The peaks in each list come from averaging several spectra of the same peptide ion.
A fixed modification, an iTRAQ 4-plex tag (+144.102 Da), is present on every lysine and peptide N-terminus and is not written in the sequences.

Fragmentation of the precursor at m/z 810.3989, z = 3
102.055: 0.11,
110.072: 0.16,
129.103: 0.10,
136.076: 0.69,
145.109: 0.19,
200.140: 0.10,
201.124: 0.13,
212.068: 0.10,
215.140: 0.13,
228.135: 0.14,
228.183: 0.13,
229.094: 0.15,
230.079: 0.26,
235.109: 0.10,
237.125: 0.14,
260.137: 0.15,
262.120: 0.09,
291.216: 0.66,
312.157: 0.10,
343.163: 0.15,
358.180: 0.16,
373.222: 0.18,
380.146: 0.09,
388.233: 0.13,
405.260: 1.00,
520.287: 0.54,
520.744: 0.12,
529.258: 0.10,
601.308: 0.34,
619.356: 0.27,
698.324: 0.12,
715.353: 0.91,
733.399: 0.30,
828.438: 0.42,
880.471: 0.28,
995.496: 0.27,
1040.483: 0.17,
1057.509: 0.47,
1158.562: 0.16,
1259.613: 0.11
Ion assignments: 291.216 y1+ +K, 405.260 y2+ +N, 520.287 y3+ +D, 619.356 y4+ +V, 733.399 y5+ +N, 880.471 y6+ +F, 995.496 y7+ +D, 1158.562 y8+ +Y, 1259.613 y9+ +T, 260.137 b1+ +D, 373.222 b2+ +I, 601.308 b4+ +NN, 715.353 b5+ +N, 828.438 b6+ +I, 1057.509 b8+ +ND, 388.233 y2-NH3+, 698.324 b5-NH3+, 1040.483 b8-NH3+, 200.140 internal IN-CO, 215.140 internal LT, 228.135 internal IN, 229.094 internal NN, 230.079 internal ND, 262.120 internal FN, 343.163 internal IND, 380.146 internal TYD, 136.076 imm(Y), 145.109 whole tag
Assignment: DINNNINDLTYDFNVDNK (0.99)
PTMs: only the fixed ones
Molecular formula: C99[13C]6H161N27[15N]2O37
Bond coverage: 15 of 17
Residues whose order the peaks leave open: N7-D8

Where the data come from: The sample was prepared from Plasmodium falciparum. Fragmentation type: HCD.